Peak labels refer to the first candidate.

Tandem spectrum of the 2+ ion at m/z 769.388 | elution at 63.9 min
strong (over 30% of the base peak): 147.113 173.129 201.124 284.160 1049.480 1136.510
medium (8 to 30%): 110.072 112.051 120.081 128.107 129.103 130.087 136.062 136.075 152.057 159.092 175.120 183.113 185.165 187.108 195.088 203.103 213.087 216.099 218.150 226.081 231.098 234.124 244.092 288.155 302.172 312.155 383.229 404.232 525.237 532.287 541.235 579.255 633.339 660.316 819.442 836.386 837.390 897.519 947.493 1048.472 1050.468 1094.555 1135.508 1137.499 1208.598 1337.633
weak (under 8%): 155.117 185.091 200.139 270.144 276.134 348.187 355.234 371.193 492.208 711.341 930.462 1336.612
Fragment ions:
| m/z | ion |
|---|---|
| 147.11 | y1+ |
| 218.15 | y2+ |
| 404.23 | y3+ |
| 532.29 | y4+ |
| 633.34 | y5+ |
| 819.44 | y6+ |
| 947.49 | y7+ |
| 1094.56 | y8+ |
| 1208.60 | y9+ |
| 1337.63 | y10+ |
| 201.12 | b2+ |
| 129.10 | y1-H2O+ |
| 130.09 | y1-NH3+ |
| 200.14 | y2-H2O+ |
| 930.46 | y7-NH3+ |
| 660.32 | y10-H2O++ |
| 711.34 | y11-NH3++ |
| 183.11 | b2-H2O+ |
| 312.16 | b3-H2O+ |
| 173.13 | a2+ |
| 302.17 | a3+ |
| 203.10 | TE-CO internal |
| 213.09 | TE-H2O internal |
| 216.10 | EN-CO internal |
| 226.08 | EN-H2O internal |
| 231.10 | TE internal |
| 244.09 | EN internal |
| 270.14 | K[Carboxymethyl]T-H2O internal |
| 276.13 | FQ internal |
| 288.16 | K[Carboxymethyl]T internal |
| 492.21 | TENF internal |
| 120.08 | F immonium |
| 159.09 | W immonium |
Possible sequences:
1. VTENFQK[Carboxymethyl]TQWAK - moderate
Observed mass: 1536.761 Da

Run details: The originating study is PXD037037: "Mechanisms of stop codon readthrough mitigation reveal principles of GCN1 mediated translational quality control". Species in the dataset: Caenorhabditis elegans and Homo sapiens. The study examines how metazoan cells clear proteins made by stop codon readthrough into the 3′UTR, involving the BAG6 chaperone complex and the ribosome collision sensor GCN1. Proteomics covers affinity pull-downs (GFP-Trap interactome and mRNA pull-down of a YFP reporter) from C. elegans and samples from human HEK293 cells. The protease here was trypsin. These are HCD spectra acquired on Q Exactive HF.